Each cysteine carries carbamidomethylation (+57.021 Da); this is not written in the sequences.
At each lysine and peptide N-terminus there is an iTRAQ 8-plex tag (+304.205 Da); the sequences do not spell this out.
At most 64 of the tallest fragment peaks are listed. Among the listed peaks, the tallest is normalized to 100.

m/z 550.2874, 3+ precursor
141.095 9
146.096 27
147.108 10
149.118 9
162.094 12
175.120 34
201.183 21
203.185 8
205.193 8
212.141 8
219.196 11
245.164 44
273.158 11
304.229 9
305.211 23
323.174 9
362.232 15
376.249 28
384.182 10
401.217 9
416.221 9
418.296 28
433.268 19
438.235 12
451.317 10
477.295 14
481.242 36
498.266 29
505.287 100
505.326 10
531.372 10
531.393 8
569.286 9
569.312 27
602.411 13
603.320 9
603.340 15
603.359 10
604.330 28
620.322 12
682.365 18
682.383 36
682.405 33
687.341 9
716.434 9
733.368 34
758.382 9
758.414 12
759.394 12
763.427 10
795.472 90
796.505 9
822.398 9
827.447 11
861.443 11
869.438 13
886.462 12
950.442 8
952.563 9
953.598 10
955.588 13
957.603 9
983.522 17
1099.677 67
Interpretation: AEPPQAMNALM[Oxidation]R
Confidence in the match: 50%
Competing matches: AEPPQAM[Oxidation]NALMR (confidence 50%)
Positional isomers that this scan does not fully resolve.
Protein match: Interleukin enhancer binding factor 3 (ILF3, A0ABI7Y749) | Residues: 397-408 | Protein's organism: Felis catus | Neutral mass: 1647.840 Da
Fragment assignments, taking the likeliest candidate:
175.120 y1
620.322 y5
822.398 y7
950.442 y8
376.249 b1
505.287 b2
827.447 b5
477.295 a2
305.211 whole tag

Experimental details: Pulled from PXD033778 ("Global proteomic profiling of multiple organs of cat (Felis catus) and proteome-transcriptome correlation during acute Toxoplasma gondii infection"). Sample species: Felis catus. Experimental condition: time: 7 days post-infection. Protease: trypsin. The experiment used TripleTOF 5600 as its mass spectrometer.